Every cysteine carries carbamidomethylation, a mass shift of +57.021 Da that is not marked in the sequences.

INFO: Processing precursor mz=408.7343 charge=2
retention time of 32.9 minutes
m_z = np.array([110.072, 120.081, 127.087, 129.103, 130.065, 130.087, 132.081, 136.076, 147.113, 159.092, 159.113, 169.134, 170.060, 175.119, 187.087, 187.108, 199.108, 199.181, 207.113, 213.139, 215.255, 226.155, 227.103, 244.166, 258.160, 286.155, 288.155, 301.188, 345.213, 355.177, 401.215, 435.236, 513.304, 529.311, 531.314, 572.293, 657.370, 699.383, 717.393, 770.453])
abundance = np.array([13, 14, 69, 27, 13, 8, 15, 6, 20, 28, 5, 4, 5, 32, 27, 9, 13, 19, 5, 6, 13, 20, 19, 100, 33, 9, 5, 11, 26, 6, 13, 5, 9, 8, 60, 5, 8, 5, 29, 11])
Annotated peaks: {"129.103": "y1-H2O", "130.087": "y1-NH3", "147.113": "y1", "159.092": "Imm-W", "159.113": "SV-CO internal", "187.108": "SV internal", "199.108": "TP internal", "226.155": "y2-H2O", "244.166": "y2", "258.160": "a2", "286.155": "b2", "288.155": "SVT internal", "345.213": "y3", "355.177": "b3-H2O", "513.304": "y5-H2O", "531.314": "y5", "699.383": "y6-H2O", "717.393": "y6"}
Rank 1: VWSVTPK, 0.99
PTMs: none
Formula: C39H61N9O10
Error: -0.1 ppm
Bond coverage: 5 of 6
Neutral mass: 815.454 Da

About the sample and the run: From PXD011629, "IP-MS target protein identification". The sample: material: SDS-PAGE gel band of immunoprecipitate; treatment: immunoprecipitation with monoclonal antibody; extract: antibody pull-down, in-gel digest. The proteins had been digested by trypsin. Dissociation method: HCD.